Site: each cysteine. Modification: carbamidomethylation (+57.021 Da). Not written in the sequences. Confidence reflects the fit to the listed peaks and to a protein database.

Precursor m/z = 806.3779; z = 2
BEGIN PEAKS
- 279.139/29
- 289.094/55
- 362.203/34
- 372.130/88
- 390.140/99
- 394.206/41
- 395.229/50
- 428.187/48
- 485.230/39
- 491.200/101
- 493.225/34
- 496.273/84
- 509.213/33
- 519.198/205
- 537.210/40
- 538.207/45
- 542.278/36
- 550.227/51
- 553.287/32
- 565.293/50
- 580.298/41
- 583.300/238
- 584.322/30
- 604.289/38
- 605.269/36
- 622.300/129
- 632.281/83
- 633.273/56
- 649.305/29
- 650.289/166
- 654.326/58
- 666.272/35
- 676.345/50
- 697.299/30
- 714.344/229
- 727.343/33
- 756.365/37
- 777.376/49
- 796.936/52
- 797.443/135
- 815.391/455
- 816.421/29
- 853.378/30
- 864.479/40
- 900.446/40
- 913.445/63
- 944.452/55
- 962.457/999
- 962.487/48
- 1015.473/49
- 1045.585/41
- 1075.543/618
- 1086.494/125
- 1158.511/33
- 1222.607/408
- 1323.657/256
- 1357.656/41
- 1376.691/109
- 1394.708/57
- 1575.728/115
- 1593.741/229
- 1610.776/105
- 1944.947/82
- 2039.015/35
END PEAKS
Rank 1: GCATFIFTMSTFTK
Confidence: confident
Modifications: only the fixed ones | Calculated mass: 1610.7473 Da | Observed mass: 1610.741 Da
Marked peaks:
BEGIN PEAKS
- 279.139/29 <unassigned>
- 289.094/55 <b3+>
- 362.203/34 <int(TFI)>
- 372.130/88 <b4-H2O+>
- 390.140/99 <b4+>
- 394.206/41 <unassigned>
- 395.229/50 <y3+>
- 428.187/48 <unassigned>
- 485.230/39 <unassigned>
- 491.200/101 <unassigned>
- 493.225/34 <unassigned>
- 496.273/84 <y4+>
- 509.213/33 <a5+>
- 519.198/205 <b5-H2O+>
- 537.210/40 <b5+>
- 538.207/45 <unassigned>
- 542.278/36 <unassigned>
- 550.227/51 <unassigned>
- 553.287/32 <unassigned>
- 565.293/50 <y5-H2O+>
- 580.298/41 <unassigned>
- 583.300/238 <y5+>
- 584.322/30 <unassigned>
- 604.289/38 <unassigned>
- 605.269/36 <unassigned>
- 622.300/129 <a6+>
- 632.281/83 <b6-H2O+>
- 633.273/56 <unassigned>
- 649.305/29 <unassigned>
- 650.289/166 <b6+>
- 654.326/58 <unassigned>
- 666.272/35 <unassigned>
- 676.345/50 <unassigned>
- 697.299/30 <unassigned>
- 714.344/229 <y6+>
- 727.343/33 <unassigned>
- 756.365/37 <unassigned>
- 777.376/49 <unassigned>
- 796.936/52 <unassigned>
- 797.443/135 <unassigned>
- 815.391/455 <y7+>
- 816.421/29 <unassigned>
- 853.378/30 <unassigned>
- 864.479/40 <unassigned>
- 900.446/40 <unassigned>
- 913.445/63 <unassigned>
- 944.452/55 <y8-H2O+>
- 962.457/999 <y8+>
- 962.487/48 <unassigned>
- 1015.473/49 <unassigned>
- 1045.585/41 <unassigned>
- 1075.543/618 <y9+>
- 1086.494/125 <unassigned>
- 1158.511/33 <unassigned>
- 1222.607/408 <y10+>
- 1323.657/256 <y11+>
- 1357.656/41 <unassigned>
- 1376.691/109 <y12-H2O+>
- 1394.708/57 <unassigned>
- 1575.728/115 <unassigned>
- 1593.741/229 <unassigned>
- 1610.776/105 <unassigned>
- 1944.947/82 <unassigned>
- 2039.015/35 <unassigned>
END PEAKS

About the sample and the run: Enzyme used for proteolysis: trypsin. MS/MS acquired on timsTOF Pro.